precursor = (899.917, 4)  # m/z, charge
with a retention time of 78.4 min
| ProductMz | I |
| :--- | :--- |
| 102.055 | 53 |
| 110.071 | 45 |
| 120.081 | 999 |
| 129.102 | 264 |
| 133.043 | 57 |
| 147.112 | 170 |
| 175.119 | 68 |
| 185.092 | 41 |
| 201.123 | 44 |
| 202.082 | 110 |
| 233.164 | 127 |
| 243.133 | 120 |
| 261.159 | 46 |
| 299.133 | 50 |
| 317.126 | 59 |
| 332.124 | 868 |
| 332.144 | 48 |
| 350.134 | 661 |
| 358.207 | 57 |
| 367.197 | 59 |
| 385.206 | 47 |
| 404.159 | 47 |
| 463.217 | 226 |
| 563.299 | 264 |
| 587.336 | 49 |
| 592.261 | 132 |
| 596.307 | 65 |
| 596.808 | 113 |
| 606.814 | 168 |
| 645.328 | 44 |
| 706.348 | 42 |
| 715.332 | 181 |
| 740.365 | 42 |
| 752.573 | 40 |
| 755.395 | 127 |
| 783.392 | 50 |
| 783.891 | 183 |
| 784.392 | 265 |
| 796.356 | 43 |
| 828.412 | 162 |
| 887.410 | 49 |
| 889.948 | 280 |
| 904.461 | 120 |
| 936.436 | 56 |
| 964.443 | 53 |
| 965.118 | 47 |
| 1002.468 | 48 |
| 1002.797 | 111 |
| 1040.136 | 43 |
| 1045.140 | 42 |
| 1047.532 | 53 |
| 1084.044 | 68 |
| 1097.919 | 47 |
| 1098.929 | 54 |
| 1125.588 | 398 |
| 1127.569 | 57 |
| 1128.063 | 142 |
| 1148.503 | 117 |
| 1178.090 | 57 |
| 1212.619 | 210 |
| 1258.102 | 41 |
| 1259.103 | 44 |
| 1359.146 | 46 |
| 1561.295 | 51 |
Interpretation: DSFIENSSSNC(cam)TSGSSKPNSPSISPSILSNTEHK with an M+1 precursor
Confidence: 0.90
Mods: carbamidomethylation on C11
Calculated monoisotopic mass: 3594.6380 Da
Matched intensity: 73%
Cleavages seen: 14 of 33
Source protein: Ataxin-2 (ATXN2, Q99700)
Taxon: Homo sapiens
Assignments: 102.055 = Imm-E, 110.071 = Imm-H, 120.081 = Imm-F, 129.102 = y1-H2O, 133.043 = Imm-C(cam), 147.112 = y1, 185.092 = internal-SP, 201.123 = internal-SI, 202.082 = internal-NS, 233.164 = internal-FI-CO, 243.133 = internal-IE, 261.159 = internal-FI, 299.133 = internal-PNS, 332.124 = b3-H2O, 350.134 = b3, 385.206 = internal-SPSI, 463.217 = b4, 563.299 = y10^2, 592.261 = b5, 596.307 = internal-PNSPSI, 606.814 = y11^2, 715.332 = y6, 755.395 = y14^2, 828.412 = y7, 904.461 = y17^2, 1045.140 = y30^3, 1084.044 = y21^2, 1125.588 = y10, 1127.569 = y22^2, 1128.063 = y22^2 isotope, 1178.090 = y23^2, 1212.619 = y11, 1258.102 = y24^2

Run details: The sample was prepared from Homo sapiens. Sample details: method: strong cation exchange fractionation; extract: strong cation exchange peptide fraction; fraction: SCX fraction 5. Digest: trypsin. Fragmented by HCD.